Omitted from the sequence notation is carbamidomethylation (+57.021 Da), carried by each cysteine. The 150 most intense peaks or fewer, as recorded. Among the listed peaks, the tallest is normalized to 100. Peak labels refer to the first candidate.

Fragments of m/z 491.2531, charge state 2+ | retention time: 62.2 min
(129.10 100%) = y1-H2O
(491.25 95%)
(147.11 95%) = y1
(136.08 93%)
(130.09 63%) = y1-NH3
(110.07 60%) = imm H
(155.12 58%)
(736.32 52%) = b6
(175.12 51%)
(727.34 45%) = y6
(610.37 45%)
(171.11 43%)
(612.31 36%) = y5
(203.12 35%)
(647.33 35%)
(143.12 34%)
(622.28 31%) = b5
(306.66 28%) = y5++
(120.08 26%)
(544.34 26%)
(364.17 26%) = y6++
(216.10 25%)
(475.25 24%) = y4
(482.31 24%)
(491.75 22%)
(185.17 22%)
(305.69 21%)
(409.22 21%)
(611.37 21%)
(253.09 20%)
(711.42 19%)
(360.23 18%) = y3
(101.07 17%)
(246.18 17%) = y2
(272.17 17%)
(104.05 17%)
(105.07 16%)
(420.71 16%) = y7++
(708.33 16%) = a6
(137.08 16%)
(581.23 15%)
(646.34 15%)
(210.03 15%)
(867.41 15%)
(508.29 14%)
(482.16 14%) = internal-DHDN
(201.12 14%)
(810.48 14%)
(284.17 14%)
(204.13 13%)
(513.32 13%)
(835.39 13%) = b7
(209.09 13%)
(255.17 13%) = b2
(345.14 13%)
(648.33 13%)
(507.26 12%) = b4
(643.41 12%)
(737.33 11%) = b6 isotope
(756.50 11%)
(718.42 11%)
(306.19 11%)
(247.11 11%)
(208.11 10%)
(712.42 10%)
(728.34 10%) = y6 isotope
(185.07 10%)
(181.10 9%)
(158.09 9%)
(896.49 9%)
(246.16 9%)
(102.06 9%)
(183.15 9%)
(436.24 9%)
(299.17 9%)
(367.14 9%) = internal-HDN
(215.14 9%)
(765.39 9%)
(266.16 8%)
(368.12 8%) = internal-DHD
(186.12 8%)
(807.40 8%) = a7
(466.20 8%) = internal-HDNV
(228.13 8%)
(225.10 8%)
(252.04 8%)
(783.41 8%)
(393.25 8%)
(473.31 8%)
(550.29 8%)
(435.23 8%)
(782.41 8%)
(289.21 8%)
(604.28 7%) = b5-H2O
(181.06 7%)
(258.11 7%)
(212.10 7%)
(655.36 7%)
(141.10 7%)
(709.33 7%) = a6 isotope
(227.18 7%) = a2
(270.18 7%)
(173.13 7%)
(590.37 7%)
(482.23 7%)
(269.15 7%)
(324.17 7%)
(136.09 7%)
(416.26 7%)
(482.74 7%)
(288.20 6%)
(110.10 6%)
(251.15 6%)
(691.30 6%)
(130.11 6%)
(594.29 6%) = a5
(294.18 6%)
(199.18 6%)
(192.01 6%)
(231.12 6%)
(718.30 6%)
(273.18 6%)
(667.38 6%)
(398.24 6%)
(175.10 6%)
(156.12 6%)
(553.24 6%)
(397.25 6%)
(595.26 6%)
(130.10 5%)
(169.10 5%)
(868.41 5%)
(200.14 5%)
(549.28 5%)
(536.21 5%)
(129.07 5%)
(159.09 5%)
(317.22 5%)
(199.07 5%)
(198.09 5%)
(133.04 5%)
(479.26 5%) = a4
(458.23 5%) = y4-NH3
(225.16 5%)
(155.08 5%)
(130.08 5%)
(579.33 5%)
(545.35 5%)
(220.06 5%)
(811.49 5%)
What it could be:
* (+27.99)-LLDHDNVK (85%)
Modifications: formylation on the N-terminus
Formula: C42H68N12O15
Calculated monoisotopic mass: 980.4927 Da
Precursor mass error: -1.1 ppm
Explained intensity: 33%
Bond coverage: 7 of 7
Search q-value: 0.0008
Protein: Ganglioside-induced differentiation-associated protein 1 (Gdap1, O88741)

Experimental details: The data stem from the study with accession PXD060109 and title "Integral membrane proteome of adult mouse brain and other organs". This sample is of Mus musculus origin. Recorded for this sample: genotype: wild type; material: forebrain; extract: integral membrane fraction (carbonate-extracted); time: adult. Enzyme: trypsin.